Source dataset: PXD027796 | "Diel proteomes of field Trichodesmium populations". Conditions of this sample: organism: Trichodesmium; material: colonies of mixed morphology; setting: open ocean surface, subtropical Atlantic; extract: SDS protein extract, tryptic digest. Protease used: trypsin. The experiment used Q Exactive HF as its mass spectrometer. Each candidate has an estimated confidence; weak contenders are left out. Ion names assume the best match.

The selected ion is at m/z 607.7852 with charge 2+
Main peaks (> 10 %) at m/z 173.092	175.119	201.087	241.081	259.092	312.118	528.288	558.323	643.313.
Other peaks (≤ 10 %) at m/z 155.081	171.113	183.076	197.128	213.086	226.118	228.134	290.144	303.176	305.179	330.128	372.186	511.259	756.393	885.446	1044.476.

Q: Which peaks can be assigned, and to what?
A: y_1 +R = 175.119; y_2 +Q = 303.176; y_4 +PQ = 528.288; y_5 +D = 643.313; y_6 +I = 756.393; y_7 +E = 885.446; b_2 +EA = 201.087; b_3 +E = 330.128; y_4-NH3 = 511.259; b_2-H2O = 183.076; b_3-H2O = 312.118; a_2 = 173.092; internal DP = 213.086; internal PQ = 226.118; internal EE-H2O = 241.081; internal EE = 259.092

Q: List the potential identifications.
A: EAEEIDPQQR
Est. probability: 99%